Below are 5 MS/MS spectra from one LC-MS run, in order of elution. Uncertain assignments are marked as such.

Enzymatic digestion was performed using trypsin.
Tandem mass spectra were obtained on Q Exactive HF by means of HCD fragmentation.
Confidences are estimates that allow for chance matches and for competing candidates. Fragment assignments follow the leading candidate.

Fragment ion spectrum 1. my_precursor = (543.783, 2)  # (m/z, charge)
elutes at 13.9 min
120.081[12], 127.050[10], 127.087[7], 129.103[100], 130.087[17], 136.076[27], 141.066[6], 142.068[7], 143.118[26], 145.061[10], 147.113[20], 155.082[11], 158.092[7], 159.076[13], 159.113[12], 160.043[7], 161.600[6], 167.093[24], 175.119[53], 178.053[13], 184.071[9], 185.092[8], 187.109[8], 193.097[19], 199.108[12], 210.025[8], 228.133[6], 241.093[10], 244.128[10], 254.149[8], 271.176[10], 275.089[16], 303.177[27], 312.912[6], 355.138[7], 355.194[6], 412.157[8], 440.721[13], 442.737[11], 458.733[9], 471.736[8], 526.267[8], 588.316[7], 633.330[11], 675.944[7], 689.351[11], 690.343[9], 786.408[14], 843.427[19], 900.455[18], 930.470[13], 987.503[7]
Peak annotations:
175.119 → y1 +R
303.177 → y2 +Q
689.351 → y5 +SLE[Carbamidomethyl]
786.408 → y6 +P
843.427 → y7 +G
900.455 → y8 +G
987.503 → y9 +S
187.109 → b2 +VS
244.128 → b3 +G
158.092 → y1-NH3
159.113 → a2
355.194 → internal GPSL
Leading candidate: VSGGPSLE[Carbamidomethyl]QR 0.70; else none of these 0.30
Neutral mass: 1085.551 Da

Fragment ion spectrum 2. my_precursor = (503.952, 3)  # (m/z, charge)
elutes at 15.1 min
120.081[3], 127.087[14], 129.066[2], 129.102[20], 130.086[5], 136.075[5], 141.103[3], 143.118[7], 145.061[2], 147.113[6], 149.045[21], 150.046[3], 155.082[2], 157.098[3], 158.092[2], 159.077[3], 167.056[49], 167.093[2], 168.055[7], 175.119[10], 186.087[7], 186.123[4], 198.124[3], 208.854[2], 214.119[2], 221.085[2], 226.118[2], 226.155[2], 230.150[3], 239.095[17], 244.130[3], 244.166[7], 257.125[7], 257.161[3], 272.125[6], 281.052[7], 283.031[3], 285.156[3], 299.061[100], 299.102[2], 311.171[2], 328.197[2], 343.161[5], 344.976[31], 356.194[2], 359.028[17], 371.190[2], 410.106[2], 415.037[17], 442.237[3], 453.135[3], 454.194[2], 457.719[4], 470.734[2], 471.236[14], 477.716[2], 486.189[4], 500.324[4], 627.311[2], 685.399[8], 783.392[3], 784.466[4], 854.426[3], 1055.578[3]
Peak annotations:
147.113 → y1 +K
244.166 → y2 +P
500.324 → y5 +AGK
685.399 → y7 +GQ
784.466 → y8 +V
1055.578 → y10 +D[Carbamidomethyl]V
157.098 → b2 +VG
285.156 → b3 +Q
356.194 → b4 +A
627.311 → b6 +VD[Carbamidomethyl]
130.086 → y1-NH3
226.155 → y2-H2O
129.102 → a2
257.161 → a3
328.197 → a4
Leading candidate: VGQAVD[Carbamidomethyl]VVGQAGKPK 0.40; else none of these 0.60
Neutral mass: 1508.834 Da

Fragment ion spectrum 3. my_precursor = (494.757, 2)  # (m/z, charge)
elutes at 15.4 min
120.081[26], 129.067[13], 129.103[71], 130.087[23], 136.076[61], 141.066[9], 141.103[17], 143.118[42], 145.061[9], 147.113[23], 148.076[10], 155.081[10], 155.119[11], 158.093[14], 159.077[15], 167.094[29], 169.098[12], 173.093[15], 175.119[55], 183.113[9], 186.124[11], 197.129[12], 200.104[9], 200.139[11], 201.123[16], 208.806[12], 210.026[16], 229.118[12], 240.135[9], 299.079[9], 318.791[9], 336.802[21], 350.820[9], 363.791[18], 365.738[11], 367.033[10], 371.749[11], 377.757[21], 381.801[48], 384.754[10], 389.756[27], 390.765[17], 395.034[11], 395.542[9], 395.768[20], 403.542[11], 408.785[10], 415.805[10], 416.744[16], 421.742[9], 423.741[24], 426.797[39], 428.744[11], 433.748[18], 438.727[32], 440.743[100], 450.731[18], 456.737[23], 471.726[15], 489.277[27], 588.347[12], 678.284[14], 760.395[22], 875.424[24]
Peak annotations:
175.119 → y1 +R
489.277 → y4 +VNT
588.347 → y5 +V
760.395 → y6 +D[Carbamidomethyl]
875.424 → y7 +D
229.118 → b2 +ID
158.093 → y1-NH3
201.123 → a2
Leading candidate: IDD[Carbamidomethyl]VVNTR 0.40; else none of these 0.60
Neutral mass: 987.499 Da

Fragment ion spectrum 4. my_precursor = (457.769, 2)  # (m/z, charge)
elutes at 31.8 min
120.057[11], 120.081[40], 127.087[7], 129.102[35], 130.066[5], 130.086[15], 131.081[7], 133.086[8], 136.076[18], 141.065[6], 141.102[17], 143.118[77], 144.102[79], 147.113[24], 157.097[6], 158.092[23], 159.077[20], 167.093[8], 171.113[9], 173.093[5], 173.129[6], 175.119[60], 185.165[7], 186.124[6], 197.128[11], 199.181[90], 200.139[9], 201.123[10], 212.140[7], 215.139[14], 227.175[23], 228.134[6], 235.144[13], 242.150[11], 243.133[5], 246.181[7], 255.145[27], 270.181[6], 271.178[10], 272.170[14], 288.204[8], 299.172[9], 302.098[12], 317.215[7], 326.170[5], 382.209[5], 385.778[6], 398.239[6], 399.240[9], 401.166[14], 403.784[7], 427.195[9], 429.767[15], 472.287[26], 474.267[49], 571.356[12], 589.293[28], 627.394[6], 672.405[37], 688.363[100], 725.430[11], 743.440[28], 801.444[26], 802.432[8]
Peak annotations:
175.119 → y1 +R
288.204 → y2 +L
474.267 → y3 +E[Carbamidomethyl]
589.293 → y4 +D
688.363 → y5 +V
801.444 → y6 +I
227.175 → b2 +LI
158.092 → y1-NH3
271.178 → y2-NH3
199.181 → a2
401.166 → internal VDE[Carbamidomethyl]
Leading candidate: LIVDE[Carbamidomethyl]LR 0.70; else none of these 0.30
Neutral mass: 913.523 Da

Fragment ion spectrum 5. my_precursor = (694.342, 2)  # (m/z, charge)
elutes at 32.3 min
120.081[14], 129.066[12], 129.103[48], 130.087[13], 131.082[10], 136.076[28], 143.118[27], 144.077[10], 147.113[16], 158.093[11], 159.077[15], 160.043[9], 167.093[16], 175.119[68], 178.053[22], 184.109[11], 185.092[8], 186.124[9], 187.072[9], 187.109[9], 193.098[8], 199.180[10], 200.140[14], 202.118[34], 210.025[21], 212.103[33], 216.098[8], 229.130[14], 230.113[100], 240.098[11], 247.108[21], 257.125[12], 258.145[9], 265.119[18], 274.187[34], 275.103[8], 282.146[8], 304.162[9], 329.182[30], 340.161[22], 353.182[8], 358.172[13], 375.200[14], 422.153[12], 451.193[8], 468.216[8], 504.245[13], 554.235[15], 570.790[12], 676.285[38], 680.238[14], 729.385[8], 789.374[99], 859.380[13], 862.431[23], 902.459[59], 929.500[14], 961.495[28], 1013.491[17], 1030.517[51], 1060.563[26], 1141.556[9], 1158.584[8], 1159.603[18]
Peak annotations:
175.119 → y1 +R
304.162 → y2 +E
375.200 → y3 +A
504.245 → y4 +E
676.285 → y5 +D[Carbamidomethyl]
789.374 → y6 +L
902.459 → y7 +I
1030.517 → y8 +Q
1158.584 → y9 +Q
129.066 → b2 +GA
230.113 → b3 +T
358.172 → b4 +Q
1013.491 → b9
158.093 → y1-NH3
1141.556 → y9-NH3
570.790 → y9-H2O^2
212.103 → b3-H2O
340.161 → b4-H2O
468.216 → b5-H2O
202.118 → a3
229.130 → internal QQ-CO
257.125 → internal QQ
Leading candidate: GATQQILD[Carbamidomethyl]EAER 0.70; else none of these 0.30
Neutral mass: 1386.669 Da